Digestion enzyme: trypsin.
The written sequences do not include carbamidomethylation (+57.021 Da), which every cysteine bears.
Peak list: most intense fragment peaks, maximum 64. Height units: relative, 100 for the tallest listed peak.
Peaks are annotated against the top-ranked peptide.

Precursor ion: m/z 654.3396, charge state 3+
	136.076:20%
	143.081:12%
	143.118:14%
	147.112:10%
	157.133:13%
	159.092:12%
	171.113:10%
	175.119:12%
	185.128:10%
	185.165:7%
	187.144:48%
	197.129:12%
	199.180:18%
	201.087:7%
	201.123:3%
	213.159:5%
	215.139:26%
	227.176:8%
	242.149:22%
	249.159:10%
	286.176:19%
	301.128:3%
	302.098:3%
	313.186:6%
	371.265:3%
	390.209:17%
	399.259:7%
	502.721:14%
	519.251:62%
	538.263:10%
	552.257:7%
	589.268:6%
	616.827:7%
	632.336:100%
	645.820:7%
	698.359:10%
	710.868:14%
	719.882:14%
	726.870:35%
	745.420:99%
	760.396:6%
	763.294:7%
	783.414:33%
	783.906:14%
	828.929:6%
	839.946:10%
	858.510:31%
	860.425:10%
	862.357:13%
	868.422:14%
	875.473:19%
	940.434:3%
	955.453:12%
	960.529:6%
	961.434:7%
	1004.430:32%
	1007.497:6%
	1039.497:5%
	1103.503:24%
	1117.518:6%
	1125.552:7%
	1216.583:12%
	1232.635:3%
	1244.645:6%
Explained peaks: 143.08 is b2 | 143.12 is internal AV-CO | 171.11 is internal AV | 175.12 is y1 | 185.17 is internal VI-CO | 199.18 is internal IL-CO | 201.09 is internal AE | 213.16 is internal VI | 227.18 is internal IL | 242.15 is b3 | 313.19 is b4 | 390.21 is y3 | 502.72 is b10^2 | 519.25 is y4 | 552.26 is b11^2 | 589.27 is b6 | 632.34 is y5 | 745.42 is y6 | 760.40 is y13^2 | 858.51 is y7 | 860.43 is y15^2 | 940.43 is b10-CH4SO | 1004.43 is b10 | 1039.50 is b11-CH4SO | 1103.50 is b11 | 1216.58 is b12 | 1244.65 is y11
Leading candidate: AAVAEM(ox)KDGDVILLENTR (prob. 0.99)
Modifications: oxidation on M6
Monoisotopic mass: 1959.9935 Da
Mass error: +1.7 ppm
Intensity explained: 55%
Cleavages seen: 13 of 17
Neutral mass: 1959.997 Da